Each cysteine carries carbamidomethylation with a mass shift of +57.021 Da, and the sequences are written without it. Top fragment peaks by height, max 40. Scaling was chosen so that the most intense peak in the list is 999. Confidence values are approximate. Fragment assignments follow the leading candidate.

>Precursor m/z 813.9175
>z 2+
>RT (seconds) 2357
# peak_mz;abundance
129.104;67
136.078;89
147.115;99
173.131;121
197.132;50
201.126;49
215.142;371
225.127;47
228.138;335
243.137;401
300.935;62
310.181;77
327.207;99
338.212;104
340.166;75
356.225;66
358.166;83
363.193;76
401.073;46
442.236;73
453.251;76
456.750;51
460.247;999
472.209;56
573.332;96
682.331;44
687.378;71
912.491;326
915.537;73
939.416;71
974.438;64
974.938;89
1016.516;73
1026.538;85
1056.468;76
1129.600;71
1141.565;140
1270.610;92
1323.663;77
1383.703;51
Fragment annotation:
m/z 147.115: y(1)
m/z 363.193: y(3)
m/z 460.247: y(4)
m/z 573.332: y(5)
m/z 687.378: y(6)
m/z 912.491: y(8)
m/z 456.750: y(8)++
m/z 1026.538: y(9)
m/z 1141.565: y(10)
m/z 1270.610: y(11)
m/z 1383.703: y(12)
m/z 243.137: b(2)
m/z 356.225: b(3)
m/z 129.104: y(1)-H2O
m/z 442.236: y(4)-H2O
m/z 225.127: b(2)-H2O
m/z 338.212: b(3)-H2O
m/z 215.142: a(2)
m/z 228.138: int(NI)
m/z 340.166: int(NPQ)
m/z 358.166: int(LED)
m/z 453.251: int(PQNI)
m/z 472.209: int(LEDN)
Interpretation: EILEDNPQNIPSEK with an M+1 precursor (prob. 90%)
Modified residues: none; Theoretical neutral mass: 1624.7944 Da; Intensity explained: 76%

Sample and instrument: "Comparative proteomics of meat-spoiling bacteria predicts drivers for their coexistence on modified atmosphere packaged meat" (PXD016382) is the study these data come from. Sample details: material: bacterial cells; medium: meat simulation medium; time: exponential growth phase. Proteins were digested with trypsin. Acquisition details: instrument Q Exactive HF-X, fragmentation HCD.